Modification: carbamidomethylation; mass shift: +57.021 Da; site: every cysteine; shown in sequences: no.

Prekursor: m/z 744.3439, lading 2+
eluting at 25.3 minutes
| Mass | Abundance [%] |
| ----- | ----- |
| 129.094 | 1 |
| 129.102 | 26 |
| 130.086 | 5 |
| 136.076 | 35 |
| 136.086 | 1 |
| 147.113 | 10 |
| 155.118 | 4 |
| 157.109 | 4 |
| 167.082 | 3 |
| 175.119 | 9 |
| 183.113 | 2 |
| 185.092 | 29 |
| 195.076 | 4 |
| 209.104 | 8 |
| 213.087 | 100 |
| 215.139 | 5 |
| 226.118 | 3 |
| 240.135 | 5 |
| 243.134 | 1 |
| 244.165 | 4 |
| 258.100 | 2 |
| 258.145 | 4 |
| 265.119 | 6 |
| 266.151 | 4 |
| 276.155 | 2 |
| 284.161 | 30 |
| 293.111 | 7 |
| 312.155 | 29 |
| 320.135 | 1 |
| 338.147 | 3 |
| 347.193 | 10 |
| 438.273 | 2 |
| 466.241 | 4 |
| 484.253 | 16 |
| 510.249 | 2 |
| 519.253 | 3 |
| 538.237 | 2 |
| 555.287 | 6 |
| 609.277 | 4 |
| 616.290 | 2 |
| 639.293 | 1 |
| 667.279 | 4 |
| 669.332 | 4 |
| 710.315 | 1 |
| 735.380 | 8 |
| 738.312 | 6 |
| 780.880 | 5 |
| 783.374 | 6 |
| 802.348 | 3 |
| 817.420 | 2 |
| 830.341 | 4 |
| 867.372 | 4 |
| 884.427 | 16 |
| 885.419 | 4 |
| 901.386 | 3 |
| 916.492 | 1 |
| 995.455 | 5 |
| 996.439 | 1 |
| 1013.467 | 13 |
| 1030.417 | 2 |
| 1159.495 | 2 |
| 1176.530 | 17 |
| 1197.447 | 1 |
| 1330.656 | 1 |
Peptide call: [+26.0157]-EGVYETNNAHAEK, 90%
Monoisotopic mass: 1486.6688 Da
Cleavages seen: 11 of 12
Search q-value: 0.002
Protein match: Hydrogenase accessory protein HypB (hypB, Q73KQ2)
Taxon: Treponema denticola
Observed mass: 1486.673 Da
Order not shown by the fragments: E1-G2
Peak labels: 129.102 y1-H2O; 130.086 y1-NH3; 136.076 immonium Y; 147.113 y1; 185.092 a2; 195.076 b2-H2O; 209.104 AH internal; 213.087 b2; 258.145 y2-H2O; 265.119 YE-CO internal; 276.155 y2; 284.161 a3; 293.111 YE internal; 312.155 b3; 320.135 HAE-H2O internal; 338.147 HAE internal; 347.193 y3; 466.241 y4-H2O; 484.253 y4; 555.287 y5; 669.332 y6; 783.374 y7; 884.427 y8; 995.455 y9-H2O; 996.439 y9-NH3; 1013.467 y9; 1159.495 y10-NH3; 1176.530 y10

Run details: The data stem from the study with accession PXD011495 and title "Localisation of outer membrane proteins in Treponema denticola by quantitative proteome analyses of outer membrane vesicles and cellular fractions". Organism of origin: Treponema denticola ATCC 35405. Experimental condition: strain: ATCC 35405. Digest: trypsin. MS used: Q Exactive.